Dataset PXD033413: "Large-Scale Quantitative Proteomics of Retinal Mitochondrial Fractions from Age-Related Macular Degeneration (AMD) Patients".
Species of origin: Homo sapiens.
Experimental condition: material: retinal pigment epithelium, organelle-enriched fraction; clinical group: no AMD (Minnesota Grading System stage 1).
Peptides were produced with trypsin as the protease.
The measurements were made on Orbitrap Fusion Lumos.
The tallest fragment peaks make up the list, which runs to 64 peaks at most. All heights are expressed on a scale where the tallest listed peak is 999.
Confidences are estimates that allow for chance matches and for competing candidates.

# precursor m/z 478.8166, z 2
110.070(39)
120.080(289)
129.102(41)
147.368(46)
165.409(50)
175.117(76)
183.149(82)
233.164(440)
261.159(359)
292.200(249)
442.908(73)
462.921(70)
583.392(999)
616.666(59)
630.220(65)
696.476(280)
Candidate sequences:
#1 FLLPIVVR: 0.90
Modified residues: none
Molecular formula: C48H81N11O9
Monoisotopic mass: 955.6219 Da
Intensity explained: 84%
Protein: Serine/threonine-protein phosphatase 4 regulatory subunit 1 (PPP4R1, Q8TF05)
Protein's organism: Homo sapiens
Order taken from the database: F1-L2, P4-V7
Identified fragments:
583.392 y5
233.164 a2
261.159 b2
120.080 immonium F
696.476 y6
292.200 y5++
175.117 y1